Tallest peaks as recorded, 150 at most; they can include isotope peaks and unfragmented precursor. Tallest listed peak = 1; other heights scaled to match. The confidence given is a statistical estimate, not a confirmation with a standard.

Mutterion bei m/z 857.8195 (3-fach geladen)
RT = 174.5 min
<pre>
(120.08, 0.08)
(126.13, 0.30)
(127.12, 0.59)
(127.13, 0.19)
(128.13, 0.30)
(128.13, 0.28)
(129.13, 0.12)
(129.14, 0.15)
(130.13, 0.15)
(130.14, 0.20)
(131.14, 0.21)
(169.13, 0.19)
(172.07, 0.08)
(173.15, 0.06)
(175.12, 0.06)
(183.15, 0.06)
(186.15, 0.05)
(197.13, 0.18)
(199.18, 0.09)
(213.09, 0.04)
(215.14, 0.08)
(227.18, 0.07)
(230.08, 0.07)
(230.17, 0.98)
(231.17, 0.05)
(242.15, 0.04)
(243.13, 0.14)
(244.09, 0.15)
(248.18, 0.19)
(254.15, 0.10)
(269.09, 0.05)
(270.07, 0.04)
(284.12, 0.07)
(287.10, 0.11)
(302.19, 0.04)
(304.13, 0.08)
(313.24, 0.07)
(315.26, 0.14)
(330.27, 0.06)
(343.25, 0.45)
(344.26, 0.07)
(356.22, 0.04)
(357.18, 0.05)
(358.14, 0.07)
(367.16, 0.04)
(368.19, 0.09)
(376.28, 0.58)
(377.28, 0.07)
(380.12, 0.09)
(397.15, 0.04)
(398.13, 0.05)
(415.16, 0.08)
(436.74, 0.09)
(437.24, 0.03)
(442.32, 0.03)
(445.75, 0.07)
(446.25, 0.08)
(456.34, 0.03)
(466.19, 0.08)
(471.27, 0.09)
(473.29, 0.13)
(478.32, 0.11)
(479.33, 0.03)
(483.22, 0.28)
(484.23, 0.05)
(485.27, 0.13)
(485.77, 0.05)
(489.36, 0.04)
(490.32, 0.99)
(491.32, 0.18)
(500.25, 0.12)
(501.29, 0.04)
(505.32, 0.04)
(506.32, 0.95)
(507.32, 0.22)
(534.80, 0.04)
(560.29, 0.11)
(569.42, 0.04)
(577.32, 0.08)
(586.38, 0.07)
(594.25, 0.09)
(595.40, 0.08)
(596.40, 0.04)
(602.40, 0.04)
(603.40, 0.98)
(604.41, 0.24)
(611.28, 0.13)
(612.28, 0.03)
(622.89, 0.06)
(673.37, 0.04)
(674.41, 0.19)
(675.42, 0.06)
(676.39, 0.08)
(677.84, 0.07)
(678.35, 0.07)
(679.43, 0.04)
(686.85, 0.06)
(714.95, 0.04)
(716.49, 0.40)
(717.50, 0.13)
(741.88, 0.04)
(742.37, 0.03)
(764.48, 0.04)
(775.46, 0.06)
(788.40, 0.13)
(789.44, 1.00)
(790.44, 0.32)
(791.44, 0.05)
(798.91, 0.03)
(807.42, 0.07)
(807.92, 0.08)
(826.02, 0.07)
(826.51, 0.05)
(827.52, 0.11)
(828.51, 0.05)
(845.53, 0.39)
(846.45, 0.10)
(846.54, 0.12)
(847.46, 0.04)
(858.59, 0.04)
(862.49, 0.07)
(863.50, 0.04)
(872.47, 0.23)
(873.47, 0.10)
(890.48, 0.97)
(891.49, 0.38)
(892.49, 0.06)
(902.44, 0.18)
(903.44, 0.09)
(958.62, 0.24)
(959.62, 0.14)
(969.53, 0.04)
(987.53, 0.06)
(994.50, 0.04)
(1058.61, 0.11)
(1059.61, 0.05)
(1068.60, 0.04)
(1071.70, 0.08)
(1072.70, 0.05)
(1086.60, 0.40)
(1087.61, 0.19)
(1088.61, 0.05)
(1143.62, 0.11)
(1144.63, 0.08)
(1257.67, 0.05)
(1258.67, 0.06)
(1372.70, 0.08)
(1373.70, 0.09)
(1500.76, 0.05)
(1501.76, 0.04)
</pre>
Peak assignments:
- tag reporter, 126.13
- tag reporter, 127.12
- tag reporter, 127.13
- tag reporter, 128.13
- tag reporter, 128.13
- tag reporter, 129.13
- tag reporter, 129.14
- tag reporter, 130.13
- tag reporter, 130.14
- tag reporter, 131.14
- int. PV-CO, 169.13
- int. GN, 172.07
- int. PV, 197.13
- int. LL-CO, 199.18
- int. LE-CO, 215.14
- int. LL, 227.18
- int. ND, 230.08
- tag ion, 230.17
- tag ion M+1, 231.17
- int. QL, 242.15
- int. LE, 243.13
- int. DQ, 244.09
- int. PVG, 254.15
- int. PAD, 284.12
- int. GND, 287.10
- a1+, 315.26
- b1+, 343.25
- b1+ M+1, 344.26
- int. LLE, 356.22
- int. DQL, 357.18
- int. NDQ, 358.14
- int. PVGN, 368.19
- y1+, 376.28
- y1+ M+1, 377.28
- int. GNDQ, 415.16
- y2-NH3+, 473.29
- a2+, 478.32
- a2+ M+1, 479.33
- int. PVGND, 483.22
- int. PVGND M+1, 484.23
- y2+, 490.32
- y2+ M+1, 491.32
- b2+, 506.32
- b2+ M+1, 507.32
- y3-NH3+, 586.38
- y3+, 603.40
- y3+ M+1, 604.41
- int. PVGNDQ, 611.28
- int. PVGNDQ M+1, 612.28
- b4+, 674.41
- b4+ M+1, 675.42
- y4+, 716.49
- y4+ M+1, 717.50
- b5+, 789.44
- b5+ M+1, 790.44
- b5+ M+2, 791.44
- y5-H2O+, 827.52
- y5+, 845.53
- y5+ M+1, 846.54
- a6+, 862.49
- a6+ M+1, 863.50
- b6-H2O+, 872.47
- b6-H2O+ M+1, 873.47
- b6+, 890.48
- b6+ M+1, 891.49
- b6+ M+2, 892.49
- y6+, 958.62
- y6+ M+1, 959.62
- b7-H2O+, 969.53
- b7+, 987.53
- a8+, 1058.61
- a8+ M+1, 1059.61
- b8-H2O+, 1068.60
- y7+, 1071.70
- y7+ M+1, 1072.70
- b8+, 1086.60
- b8+ M+1, 1087.61
- b8+ M+2, 1088.61
- b9+, 1143.62
- b9+ M+1, 1144.63
- b10+, 1257.67
- b10+ M+1, 1258.67
- b11+, 1372.70
- b11+ M+1, 1373.70
- b12+, 1500.76
- b12+ M+1, 1501.76
Ranking:
* (+229.16)-LYPADTPVGNDQLLEILNK(+229.16) | 0.99
PTMs: a TMT 6/10/11-plex tag on the N-terminus and a TMT 6/10/11-plex tag on K19
Chemical formula: C111[13C]8H193N25[15N]2O35
Calculated monoisotopic mass: 2570.4361 Da
Matched intensity: 81%
Bond coverage: 17 of 18
Order taken from the database: P3-A4

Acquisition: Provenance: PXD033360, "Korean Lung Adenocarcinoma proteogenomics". Sample organism: Homo sapiens. The sample: material: lung tissue; clinical group: never-smoker lung adenocarcinoma without EGFR or ALK alteration; extract: tryptic peptides, high-pH reversed-phase fraction, global proteome; fraction: 4. Digest: trypsin. Acquisition details: instrument Q Exactive, fragmentation HCD.